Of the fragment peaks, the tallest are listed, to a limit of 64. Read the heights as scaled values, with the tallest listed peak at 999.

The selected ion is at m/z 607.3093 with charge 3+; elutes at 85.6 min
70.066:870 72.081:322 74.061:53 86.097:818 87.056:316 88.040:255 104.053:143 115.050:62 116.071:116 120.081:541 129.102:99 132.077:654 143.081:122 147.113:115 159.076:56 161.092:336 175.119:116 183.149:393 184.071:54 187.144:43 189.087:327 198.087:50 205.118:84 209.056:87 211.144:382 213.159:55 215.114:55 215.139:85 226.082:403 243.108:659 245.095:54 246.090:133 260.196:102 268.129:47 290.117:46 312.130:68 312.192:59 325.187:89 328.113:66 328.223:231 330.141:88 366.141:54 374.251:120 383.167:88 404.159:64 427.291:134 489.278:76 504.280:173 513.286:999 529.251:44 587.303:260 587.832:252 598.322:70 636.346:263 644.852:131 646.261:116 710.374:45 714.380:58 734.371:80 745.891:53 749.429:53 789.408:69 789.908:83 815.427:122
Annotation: 175.119 is y1+ +R; 374.251 is y3+ +AK; 489.278 is y4+ +D; 636.346 is y5+ +F; 749.429 is y6+ +I; 587.832 is y10++; 644.852 is y11++ +N; 710.374 is y12++ +M; 745.891 is y13++ +A; 789.408 is y14++ +S; 243.108 is b2+ +NQ; 330.141 is b3+ +S; 646.261 is b6+ +AMN; 226.082 is b2-NH3+; 312.130 is b3-H2O+; 383.167 is b4-H2O+; 87.056 is a1+; 215.114 is a2+; 159.076 is SA internal; 183.149 is PL-CO internal; 187.144 is TI-CO internal; 211.144 is PL internal; 215.139 is TI internal; 246.090 is MN internal; 290.117 is SAM internal; 325.187 is NPL internal; 404.159 is SAMN internal; 70.066 is imm P; 74.061 is imm T; 86.097 is imm L/I; 88.040 is imm D; 104.053 is imm M; 120.081 is imm F; 789.908 is y14++ isotope
Ranking:
1) NQSAMNPLNTIFDAKR (confidence 99%)
Modified residues: none; Calculated monoisotopic mass: 1818.9047 Da; From protein: non-chaperonin molecular chaperone ATPase (CNAG_00334, J9VEL7); Organism: Cryptococcus neoformans; Observed mass: 1818.906 Da; Residues the ladder does not order: N1-Q2, P7-T10, A14-K15

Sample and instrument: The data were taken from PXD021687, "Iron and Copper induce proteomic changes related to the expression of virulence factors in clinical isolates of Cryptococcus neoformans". The sample was sourced from Cryptococcus neoformans VNI. The sample: strain: clinical isolate 2807 (VNI); material: cytoplasmic protein extract of yeast cells; medium: minimal medium. Enzyme used for proteolysis: trypsin. The mass spectrometer used for acquisition was Q Exactive HF.